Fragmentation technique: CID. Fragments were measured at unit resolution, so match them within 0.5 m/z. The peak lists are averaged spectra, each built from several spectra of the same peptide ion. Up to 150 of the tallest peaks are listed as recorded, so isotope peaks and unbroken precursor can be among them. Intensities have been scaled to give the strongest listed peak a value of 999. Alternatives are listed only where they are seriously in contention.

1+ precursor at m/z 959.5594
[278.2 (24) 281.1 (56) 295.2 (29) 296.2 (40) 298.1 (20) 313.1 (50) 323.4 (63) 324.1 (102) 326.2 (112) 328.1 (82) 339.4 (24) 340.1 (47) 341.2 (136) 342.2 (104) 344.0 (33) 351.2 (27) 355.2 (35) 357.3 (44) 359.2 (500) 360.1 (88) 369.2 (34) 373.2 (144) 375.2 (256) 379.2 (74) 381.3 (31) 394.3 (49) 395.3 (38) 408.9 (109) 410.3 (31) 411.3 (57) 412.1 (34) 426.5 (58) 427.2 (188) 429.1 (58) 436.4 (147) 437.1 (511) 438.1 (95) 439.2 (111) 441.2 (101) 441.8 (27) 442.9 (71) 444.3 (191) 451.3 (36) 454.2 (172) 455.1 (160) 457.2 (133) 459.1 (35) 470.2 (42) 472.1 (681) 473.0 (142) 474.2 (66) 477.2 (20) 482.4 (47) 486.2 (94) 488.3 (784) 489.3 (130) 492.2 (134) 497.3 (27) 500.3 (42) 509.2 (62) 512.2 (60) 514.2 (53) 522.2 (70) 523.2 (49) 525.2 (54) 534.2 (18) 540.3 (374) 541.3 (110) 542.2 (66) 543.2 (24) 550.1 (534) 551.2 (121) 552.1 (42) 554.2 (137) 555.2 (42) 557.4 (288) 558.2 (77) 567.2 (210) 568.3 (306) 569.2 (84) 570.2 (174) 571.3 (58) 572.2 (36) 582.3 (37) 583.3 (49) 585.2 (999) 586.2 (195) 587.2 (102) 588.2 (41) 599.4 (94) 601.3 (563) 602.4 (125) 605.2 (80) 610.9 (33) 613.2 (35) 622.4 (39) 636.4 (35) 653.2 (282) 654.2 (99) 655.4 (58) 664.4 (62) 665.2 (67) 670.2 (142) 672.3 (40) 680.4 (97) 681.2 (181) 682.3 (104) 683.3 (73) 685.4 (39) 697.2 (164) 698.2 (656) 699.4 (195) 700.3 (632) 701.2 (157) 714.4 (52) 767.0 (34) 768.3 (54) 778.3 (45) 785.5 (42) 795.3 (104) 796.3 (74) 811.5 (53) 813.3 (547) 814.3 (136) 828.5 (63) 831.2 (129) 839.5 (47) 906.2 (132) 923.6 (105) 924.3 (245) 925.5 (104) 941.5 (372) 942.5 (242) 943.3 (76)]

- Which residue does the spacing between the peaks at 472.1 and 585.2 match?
  The residue matching the gap of 113.1 is leucine or isoleucine (L/I), residue mass 113.1.

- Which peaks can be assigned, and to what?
  y4+ at 488.3; y5+ at 601.3; y6+ at 700.3; b4+ at 472.1; b5+ at 585.2; b6+ at 698.2; b7+ at 813.3; b4-H2O+ at 454.2; b5-H2O+ at 567.2; b7-H2O+ at 795.3; parent-H2O+ at 941.5; b4+ M+1 at 473.0; y4+ M+1 at 489.3; b5+ M+1 at 586.2; y5+ M+1 at 602.4; y6+ M+1 at 701.2; b7+ M+1 at 814.3

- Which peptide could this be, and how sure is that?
  MQVILLDK
Probability: 99%

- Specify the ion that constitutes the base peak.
  m/z 585.2 is labelled b5+, which refers to the first 5 residues (MQVIL), charge 1+.